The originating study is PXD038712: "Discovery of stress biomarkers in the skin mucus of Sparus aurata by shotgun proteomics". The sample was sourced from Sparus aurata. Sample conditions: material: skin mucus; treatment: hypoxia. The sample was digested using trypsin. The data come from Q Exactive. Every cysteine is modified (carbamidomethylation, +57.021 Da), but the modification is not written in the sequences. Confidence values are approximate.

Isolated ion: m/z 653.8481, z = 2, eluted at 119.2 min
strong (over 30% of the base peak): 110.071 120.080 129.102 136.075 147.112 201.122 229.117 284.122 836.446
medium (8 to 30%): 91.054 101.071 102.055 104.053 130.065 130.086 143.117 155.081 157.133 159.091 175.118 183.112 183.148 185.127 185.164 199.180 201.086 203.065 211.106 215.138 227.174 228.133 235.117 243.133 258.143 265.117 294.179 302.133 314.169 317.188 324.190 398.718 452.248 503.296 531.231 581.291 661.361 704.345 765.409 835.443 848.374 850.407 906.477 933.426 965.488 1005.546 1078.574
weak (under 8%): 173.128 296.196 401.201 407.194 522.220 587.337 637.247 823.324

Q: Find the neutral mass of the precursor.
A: The neutral mass is 1305.682 Da, from (m/z − 1.00728) × 2.

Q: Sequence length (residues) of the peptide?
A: Residue count: 12.

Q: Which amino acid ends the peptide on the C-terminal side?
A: Lysine, K.

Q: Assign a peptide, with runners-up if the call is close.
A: EVIEAIAESAFK (0.99)

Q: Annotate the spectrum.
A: 147.112 -> y1 +K, 294.179 -> y2 +F, 452.248 -> y4 +SA, 581.291 -> y5 +E, 765.409 -> y7 +IA, 836.446 -> y8 +A, 965.488 -> y9 +E, 1078.574 -> y10 +I, 229.117 -> b2 +EV, 129.102 -> y1-18, 130.086 -> y1-17, 211.106 -> b2-18, 324.190 -> b3-18, 102.055 -> a1, 201.122 -> a2, 314.169 -> IEA internal, 401.201 -> IAES internal, 120.080 -> F immonium